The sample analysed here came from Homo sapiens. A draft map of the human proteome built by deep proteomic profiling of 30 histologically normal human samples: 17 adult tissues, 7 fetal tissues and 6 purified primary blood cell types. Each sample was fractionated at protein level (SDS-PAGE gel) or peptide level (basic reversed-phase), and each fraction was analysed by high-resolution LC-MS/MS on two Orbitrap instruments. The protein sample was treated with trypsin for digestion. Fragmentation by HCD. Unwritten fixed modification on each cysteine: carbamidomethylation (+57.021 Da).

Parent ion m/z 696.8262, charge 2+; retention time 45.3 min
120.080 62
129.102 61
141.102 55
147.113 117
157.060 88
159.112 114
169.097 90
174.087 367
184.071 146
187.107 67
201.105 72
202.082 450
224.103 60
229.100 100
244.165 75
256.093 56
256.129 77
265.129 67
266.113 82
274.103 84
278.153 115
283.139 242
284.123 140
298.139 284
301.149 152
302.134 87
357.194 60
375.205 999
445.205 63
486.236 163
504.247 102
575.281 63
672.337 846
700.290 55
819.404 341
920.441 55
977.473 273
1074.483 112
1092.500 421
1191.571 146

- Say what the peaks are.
  147.113 (y1); 278.153 (y2); 375.205 (y3); 504.247 (y4); 575.281 (y5); 672.337 (y6); 819.404 (y7); 977.473 (y9); 1092.500 (y10); 1191.571 (y11); 202.082 (b2); 301.149 (b3); 129.102 (y1-H2O); 357.194 (y3-H2O); 486.236 (y4-H2O); 1074.483 (y10-H2O); 184.071 (b2-H2O); 283.139 (b3-H2O); 284.123 (b3-NH3); 174.087 (a2); 141.102 (int(PA-CO)); 159.112 (int(SV-CO)); 169.097 (int(PA)); 187.107 (int(SV)); 201.105 (int(PM-CO)); 229.100 (int(PM)); 256.093 (int(N[Deamidated]GT-H2O)); 274.103 (int(N[Deamidated]GT)); 298.139 (int(PAE)); 302.134 (int(SVN[Deamidated])); 445.205 (int(FPAE)); 120.080 (immonium F)

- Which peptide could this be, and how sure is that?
  NSVN[Deamidated]GTFPAEPMK
Certainty: secure

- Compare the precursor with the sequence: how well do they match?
  Error in ppm: -0.9 (calculated m/z 696.8268).

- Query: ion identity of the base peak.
  The identity of the m/z 375.205 peak is y3: the last 3 residues (PMK), charge 1+.

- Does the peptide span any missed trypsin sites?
  The peptide contains none.

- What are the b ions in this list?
  b2 and b3.